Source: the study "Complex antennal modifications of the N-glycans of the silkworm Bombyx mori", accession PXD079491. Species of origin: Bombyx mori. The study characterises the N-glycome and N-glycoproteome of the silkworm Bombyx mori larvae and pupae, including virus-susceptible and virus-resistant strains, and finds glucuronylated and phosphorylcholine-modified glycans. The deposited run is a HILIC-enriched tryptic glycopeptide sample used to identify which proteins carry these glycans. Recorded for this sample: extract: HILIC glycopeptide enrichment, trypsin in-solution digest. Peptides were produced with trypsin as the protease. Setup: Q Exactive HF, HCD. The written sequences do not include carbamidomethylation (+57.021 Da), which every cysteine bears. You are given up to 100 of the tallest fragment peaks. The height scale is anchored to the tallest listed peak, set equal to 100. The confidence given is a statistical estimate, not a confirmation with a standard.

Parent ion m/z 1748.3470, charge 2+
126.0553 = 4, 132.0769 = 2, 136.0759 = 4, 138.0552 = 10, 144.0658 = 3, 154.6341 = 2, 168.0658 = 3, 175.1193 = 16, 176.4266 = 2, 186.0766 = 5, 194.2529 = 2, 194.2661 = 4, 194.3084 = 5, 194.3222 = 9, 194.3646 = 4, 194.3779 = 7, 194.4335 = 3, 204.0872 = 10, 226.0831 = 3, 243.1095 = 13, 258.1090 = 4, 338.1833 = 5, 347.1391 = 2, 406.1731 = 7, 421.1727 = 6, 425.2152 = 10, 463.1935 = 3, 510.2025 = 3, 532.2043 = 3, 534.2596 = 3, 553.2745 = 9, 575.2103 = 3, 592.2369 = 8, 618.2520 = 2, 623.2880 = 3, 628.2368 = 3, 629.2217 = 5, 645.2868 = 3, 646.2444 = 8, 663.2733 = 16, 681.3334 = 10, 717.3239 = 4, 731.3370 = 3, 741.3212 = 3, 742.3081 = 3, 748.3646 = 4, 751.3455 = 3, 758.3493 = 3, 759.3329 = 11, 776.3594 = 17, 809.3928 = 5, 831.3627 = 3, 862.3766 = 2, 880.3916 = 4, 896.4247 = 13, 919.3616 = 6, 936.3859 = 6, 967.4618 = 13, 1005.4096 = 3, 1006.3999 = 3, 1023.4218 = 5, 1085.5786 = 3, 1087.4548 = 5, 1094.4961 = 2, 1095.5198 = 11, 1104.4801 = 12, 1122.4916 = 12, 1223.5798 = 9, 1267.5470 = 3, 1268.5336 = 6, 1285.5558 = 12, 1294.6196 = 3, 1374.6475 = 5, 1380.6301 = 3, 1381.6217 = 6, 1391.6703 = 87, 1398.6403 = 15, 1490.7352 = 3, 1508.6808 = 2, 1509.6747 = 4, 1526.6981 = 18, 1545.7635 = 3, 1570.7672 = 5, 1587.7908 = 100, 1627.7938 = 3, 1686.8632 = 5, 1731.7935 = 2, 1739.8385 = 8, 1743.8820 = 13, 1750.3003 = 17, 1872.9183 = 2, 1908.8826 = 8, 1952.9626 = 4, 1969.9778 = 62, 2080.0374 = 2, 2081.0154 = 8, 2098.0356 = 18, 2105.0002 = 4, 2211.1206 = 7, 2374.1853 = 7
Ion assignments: immonium Y (136.08) | y_1 (175.12) | b_2-NH3 (226.08) | b_2 (243.11) | internal GEA (258.11) | y_2 (338.18) | internal CSV (347.14) | b_3 (406.17) | internal YGEA (421.17) | y_3 (425.22) | b_4 (463.19) | internal CSVY (510.20) | y_4 (553.27) | b_5-NH3 (575.21) | b_5 (592.24) | b_6-NH3 (646.24) | b_6 (663.27) | y_5 (681.33) | a_7 (748.36) | b_7-H2O (758.35) | b_7-NH3 (759.33) | b_7 (776.36) | y_6 (809.39) | y_7 (896.42) | b_8-NH3 (919.36) | b_8 (936.39) | y_8 (967.46) | b_9-H2O (1005.41) | b_9-NH3 (1006.40) | b_9 (1023.42) | a_10 (1094.50) | y_9 (1095.52) | b_10-H2O (1104.48) | b_10 (1122.49) | y_10 (1223.58) | b_11-H2O (1267.55) | b_11-NH3 (1268.53) | b_11 (1285.56) | y_11 (1294.62) | y_12-NH3 (1374.65) | b_12-H2O (1380.63) | b_12-NH3 (1381.62) | y_12 (1391.67) | b_12 (1398.64) | y_13 (1490.74) | b_13-H2O (1508.68) | b_13-NH3 (1509.67) | b_13 (1526.70) | y_28^2+ (1545.76) | y_14-NH3 (1570.77) | y_14 (1587.79) | y_15 (1686.86) | p-NH3^2+ (1739.84) | y_16 (1743.88) | y_17 (1872.92) | b_17 (1908.88) | y_18-NH3 (1952.96) | y_18 (1969.98) | y_19-H2O (2080.04) | y_19-NH3 (2081.02) | y_19 (2098.04) | b_19 (2105.00) | y_20 (2211.12) | y_21 (2374.19)
ID: NQYGEAICSVYIQPEGVPVPAQQASQQQSYR (very strong, 99%)
Elemental formula: C151H231N43O51S | Precursor mass error: +7.7 ppm | Explained intensity: 82% | Bonds covered: 29 of 30 | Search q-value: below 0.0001 | Protein: KETTIN (Bmkettin, Q8T103) | Protein positions: 150-180 | Protein's organism: Bombyx mori | Precursor neutral mass: 3494.679 Da | Order not fixed by the main ion series: N1-Q2